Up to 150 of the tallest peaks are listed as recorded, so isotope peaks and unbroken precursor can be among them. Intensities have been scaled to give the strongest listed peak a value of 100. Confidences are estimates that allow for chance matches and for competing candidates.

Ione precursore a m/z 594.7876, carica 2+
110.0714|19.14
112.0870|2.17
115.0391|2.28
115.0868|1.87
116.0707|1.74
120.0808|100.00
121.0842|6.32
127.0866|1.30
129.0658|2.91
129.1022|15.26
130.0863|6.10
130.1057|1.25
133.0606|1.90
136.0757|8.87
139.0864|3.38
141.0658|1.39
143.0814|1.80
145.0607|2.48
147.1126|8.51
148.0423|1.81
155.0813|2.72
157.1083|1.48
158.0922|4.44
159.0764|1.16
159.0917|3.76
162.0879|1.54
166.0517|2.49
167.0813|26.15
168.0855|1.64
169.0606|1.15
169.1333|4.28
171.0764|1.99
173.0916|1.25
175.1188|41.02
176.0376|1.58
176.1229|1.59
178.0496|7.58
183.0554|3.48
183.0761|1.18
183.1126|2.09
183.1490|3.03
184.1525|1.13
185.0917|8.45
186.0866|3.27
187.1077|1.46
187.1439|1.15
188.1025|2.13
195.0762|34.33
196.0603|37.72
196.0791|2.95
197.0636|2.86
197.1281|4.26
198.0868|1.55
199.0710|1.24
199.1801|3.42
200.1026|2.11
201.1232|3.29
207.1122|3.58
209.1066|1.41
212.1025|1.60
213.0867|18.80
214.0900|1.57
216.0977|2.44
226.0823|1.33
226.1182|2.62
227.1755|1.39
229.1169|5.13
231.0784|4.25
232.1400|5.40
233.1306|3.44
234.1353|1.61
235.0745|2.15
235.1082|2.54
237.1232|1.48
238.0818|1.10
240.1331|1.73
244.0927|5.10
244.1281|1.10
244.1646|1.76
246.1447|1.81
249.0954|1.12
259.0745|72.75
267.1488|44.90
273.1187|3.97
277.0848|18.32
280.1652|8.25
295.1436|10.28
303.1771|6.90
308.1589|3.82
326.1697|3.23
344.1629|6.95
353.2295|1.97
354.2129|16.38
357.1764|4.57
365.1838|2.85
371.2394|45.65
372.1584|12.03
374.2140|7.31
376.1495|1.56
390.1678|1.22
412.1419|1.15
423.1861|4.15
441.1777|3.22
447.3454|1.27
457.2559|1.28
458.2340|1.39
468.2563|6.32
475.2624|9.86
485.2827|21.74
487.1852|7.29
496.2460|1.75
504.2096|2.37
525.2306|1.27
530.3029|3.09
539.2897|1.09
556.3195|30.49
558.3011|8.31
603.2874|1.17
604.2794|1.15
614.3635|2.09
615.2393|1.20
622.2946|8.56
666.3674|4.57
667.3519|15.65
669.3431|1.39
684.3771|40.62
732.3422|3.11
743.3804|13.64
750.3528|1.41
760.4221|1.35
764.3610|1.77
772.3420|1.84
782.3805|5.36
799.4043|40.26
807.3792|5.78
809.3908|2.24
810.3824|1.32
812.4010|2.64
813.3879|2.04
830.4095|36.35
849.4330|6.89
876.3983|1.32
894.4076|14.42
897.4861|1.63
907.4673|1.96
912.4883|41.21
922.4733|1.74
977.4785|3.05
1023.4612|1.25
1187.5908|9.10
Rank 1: EM(ox)LDQANPVR [99%]
Molecular formula: C48H81N15O18S
Mass error: +0.1 ppm
Share of listed intensity explained: 40%
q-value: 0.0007
Peak labels:
mz,ion
175.12,y1
371.24,y3
485.28,y4
556.32,y5
684.38,y6
799.40,y7
912.49,y8
277.08,b2
390.17,b3
157.11,y1-H2O
158.09,y1-NH3
353.23,y3-H2O
354.21,y3-NH3
468.26,y4-NH3
539.29,y5-NH3
667.35,y6-NH3
782.38,y7-NH3
213.09,b2-CH4SO
259.07,b2-H2O
326.17,b3-CH4SO
372.16,b3-H2O
487.19,b4-H2O
615.24,b5-H2O
357.18,internal LDQ
504.21,internal M(ox)LDQ
112.09,imm R-NH3
176.12,y1 M+1
214.09,b2-CH4SO M+1

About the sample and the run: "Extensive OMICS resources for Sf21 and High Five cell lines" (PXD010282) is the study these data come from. Species in the dataset: Spodoptera frugiperda and Trichoplusia ni. Recorded for this sample: strain: Sf21; material: cells; extract: tryptic peptides, high pH reversed-phase prefractionated; method: MaxQuant Andromeda peak list, HCD FTMS. The digestion used trypsin. Note that fragments of known charge are reported as if singly charged.